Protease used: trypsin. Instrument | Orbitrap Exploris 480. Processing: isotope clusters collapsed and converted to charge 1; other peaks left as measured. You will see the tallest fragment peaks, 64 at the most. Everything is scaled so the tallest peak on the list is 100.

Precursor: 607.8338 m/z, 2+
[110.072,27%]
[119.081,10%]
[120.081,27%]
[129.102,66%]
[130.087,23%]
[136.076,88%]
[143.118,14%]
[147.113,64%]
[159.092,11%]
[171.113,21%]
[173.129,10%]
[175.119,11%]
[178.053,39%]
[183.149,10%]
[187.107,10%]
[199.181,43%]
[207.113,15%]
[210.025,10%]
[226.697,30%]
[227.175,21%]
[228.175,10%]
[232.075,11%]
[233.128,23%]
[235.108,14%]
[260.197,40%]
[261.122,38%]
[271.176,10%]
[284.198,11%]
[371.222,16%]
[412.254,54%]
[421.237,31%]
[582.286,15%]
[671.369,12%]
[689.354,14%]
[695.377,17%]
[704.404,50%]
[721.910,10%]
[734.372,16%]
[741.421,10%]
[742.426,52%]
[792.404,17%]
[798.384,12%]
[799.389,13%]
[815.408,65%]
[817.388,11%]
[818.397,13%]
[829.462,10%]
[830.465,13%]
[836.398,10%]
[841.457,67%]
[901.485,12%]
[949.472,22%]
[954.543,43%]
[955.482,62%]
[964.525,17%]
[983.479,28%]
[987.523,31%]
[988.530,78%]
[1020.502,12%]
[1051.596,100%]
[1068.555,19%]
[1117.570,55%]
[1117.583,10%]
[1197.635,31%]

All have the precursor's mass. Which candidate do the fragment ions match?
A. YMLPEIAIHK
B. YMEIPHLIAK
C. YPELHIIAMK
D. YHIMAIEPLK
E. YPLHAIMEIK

Option E, YPLHAIMEIK. Looking at matched b and y ions, we get 4 for A, 3 for B, 5 for C, 5 for D and 11 for E.

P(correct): 99%
Ions assigned:
110.072,H immonium
129.102,y1-H2O
130.087,y1-NH3
136.076,Y immonium
147.113,y1
233.128,a2
260.197,y2
261.122,b2
371.222,y3-H2O
421.237,y7^2+
695.377,b6
704.404,y6
841.457,y7
954.543,y8
955.482,b8
1051.596,y9
1068.555,b9